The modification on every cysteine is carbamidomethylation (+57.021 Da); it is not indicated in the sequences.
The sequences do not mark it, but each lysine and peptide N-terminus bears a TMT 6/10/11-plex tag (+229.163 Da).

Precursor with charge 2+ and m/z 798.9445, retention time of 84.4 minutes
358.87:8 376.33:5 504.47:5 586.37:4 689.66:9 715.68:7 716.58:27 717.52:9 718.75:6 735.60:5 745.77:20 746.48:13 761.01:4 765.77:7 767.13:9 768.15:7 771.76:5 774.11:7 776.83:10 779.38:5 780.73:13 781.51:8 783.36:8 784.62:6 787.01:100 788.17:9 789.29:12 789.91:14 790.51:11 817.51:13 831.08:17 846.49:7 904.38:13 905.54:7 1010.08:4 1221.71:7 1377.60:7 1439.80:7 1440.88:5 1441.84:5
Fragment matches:
mz,ion
376.33,y1
504.47,y2
1221.71,b8
789.91,precursor-H2O²⁺
Best match: FMEQNTLQK
Assignment confidence: 0.90
Theoretical neutral mass: 1595.8747 Da | Mass error: -0.2 ppm | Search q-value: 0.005 | Protein match: Zinc finger protein 581 (ZNF581, Q9P0T4) | Species: Homo sapiens | Measured neutral mass: 1595.874 Da | Order not shown by the fragments: F1-L7

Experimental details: The sample is from Homo sapiens. Protease used: trypsin. For these measurements the instrument was Orbitrap Fusion Lumos and fragmentation was done by CID. The fragment scans are low resolution (about ±0.5 m/z).